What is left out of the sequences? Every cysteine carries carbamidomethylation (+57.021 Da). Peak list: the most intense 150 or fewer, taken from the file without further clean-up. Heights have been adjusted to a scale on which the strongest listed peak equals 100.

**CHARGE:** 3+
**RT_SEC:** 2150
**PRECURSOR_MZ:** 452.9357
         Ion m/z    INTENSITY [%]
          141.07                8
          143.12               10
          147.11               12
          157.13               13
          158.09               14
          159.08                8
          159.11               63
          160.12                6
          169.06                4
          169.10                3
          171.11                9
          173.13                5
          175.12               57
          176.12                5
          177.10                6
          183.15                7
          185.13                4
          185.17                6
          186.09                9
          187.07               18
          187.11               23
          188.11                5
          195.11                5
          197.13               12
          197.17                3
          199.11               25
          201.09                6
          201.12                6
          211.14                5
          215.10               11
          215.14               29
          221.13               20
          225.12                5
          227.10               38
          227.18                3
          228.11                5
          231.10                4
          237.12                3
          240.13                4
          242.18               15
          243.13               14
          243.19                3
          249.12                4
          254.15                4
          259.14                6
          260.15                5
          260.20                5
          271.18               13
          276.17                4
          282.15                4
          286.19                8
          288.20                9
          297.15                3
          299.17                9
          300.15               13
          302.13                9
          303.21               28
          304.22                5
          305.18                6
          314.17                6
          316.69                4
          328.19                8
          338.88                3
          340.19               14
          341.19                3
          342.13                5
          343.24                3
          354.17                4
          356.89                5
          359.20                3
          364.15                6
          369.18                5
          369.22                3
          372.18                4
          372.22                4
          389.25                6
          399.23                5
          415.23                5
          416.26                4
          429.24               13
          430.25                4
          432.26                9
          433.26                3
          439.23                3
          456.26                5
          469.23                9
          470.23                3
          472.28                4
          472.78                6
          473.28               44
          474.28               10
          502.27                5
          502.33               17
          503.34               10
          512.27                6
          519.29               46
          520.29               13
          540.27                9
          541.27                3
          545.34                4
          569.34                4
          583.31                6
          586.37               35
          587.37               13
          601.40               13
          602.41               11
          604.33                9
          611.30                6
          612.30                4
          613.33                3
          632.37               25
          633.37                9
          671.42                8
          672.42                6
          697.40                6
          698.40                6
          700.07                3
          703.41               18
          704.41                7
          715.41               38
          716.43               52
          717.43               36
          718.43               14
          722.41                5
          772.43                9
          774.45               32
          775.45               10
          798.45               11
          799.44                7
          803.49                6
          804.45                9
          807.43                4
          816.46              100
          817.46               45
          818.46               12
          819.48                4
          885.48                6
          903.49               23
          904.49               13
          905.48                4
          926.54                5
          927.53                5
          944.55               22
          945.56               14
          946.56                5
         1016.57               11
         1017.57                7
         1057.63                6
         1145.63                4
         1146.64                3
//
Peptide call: LGELKTELGQLR, good
PTMs: none
Chemical formula: C59H105N17O19
Theoretical neutral mass: 1355.7773 Da
Mass error: +5.9 ppm
Matched intensity: 32%
Species: Madurella mycetomatis
Neutral mass: 1355.785 Da
Peptide ends: one end was not made by the enzyme
Matched peaks: y1 = 175.12 | y2 = 288.20 | y3 = 416.26 | y4 = 473.28 | y5 = 586.37 | y6 = 715.41 | y7 = 816.46 | y8 = 944.55 | y8^2+ = 472.78 | y9 = 1057.63 | b2 = 171.11 | b3 = 300.15 | y1-NH3 = 158.09 | y3-NH3 = 399.23 | y4-NH3 = 456.26 | y5-NH3 = 569.34 | y6-H2O = 697.40 | y7-H2O = 798.45 | y8-H2O = 926.54 | y8-NH3 = 927.53 | b3-H2O = 282.15 | a2 = 143.12 | int(LGQ) = 299.17 | int(ELKT) = 472.28 | y1 isotope = 176.12 | y4 isotope = 474.28 | y5 isotope = 587.37 | y7-H2O isotope = 799.44 | y7 isotope = 817.46 | y7 2nd isotope = 818.46 | y8 isotope = 945.56 | y8 2nd isotope = 946.56

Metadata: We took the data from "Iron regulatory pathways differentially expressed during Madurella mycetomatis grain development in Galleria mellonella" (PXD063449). This one is from Madurella mycetomatis. Sample details: strain: MM55; material: mycelia; treatment: iron limitation; time: 7 days; medium: iron-deplete yeast nitrogen base with glucose and glutamine, pH 6.5; extract: SDS lysate, FASP tryptic digest. The digest was prepared with trypsin. Instrument: Q Exactive, HCD.